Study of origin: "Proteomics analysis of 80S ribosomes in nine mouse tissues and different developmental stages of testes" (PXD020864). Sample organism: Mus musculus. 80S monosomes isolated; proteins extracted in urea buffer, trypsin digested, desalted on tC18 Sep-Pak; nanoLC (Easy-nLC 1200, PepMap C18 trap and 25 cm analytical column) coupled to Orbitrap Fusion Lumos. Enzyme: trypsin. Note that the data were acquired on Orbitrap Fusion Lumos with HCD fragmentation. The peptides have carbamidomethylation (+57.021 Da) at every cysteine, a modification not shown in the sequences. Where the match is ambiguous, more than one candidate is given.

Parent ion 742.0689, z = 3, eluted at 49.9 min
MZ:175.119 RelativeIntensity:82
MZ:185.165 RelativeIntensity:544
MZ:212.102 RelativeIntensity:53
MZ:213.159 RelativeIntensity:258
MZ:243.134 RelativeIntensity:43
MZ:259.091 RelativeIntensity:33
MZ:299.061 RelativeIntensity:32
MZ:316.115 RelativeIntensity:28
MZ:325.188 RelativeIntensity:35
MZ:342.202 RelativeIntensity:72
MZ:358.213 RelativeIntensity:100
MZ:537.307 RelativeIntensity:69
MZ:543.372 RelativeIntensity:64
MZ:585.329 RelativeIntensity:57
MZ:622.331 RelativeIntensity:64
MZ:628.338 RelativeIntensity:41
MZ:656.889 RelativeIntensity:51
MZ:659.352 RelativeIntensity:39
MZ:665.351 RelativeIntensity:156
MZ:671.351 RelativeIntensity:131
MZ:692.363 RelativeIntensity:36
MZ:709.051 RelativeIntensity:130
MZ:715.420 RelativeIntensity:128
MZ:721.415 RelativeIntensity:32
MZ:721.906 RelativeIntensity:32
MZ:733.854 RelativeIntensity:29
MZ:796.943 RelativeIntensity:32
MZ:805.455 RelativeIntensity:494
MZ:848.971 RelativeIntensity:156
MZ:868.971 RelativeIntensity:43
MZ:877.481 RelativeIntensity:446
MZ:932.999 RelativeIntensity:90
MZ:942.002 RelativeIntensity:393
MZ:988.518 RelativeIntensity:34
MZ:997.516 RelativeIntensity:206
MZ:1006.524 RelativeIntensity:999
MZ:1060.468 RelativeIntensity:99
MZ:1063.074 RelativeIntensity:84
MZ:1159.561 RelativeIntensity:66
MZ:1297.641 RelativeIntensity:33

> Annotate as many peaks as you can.
175.119 y1 +R
543.372 y4 +RVL
715.420 y6 +GD
358.213 y6++
656.889 y12++
721.415 y13++ +E
805.455 y15++ +PA
848.971 y16++ +S
877.481 y17++ +G
942.002 y18++ +E
628.338 y18+++
1006.524 y19++ +E
671.351 y19+++
1063.074 y20++ +I
709.051 y20+++
213.159 b2 +VI
342.202 b3 +E
796.943 y15-NH3++
868.971 y17-NH3++
932.999 y18-H2O++
997.516 y19-H2O++
185.165 a2
243.134 IE internal
259.091 EE internal
316.115 EEG internal

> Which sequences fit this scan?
{"VIEEGSPAEKAGLLDGDRVLR": "99%"}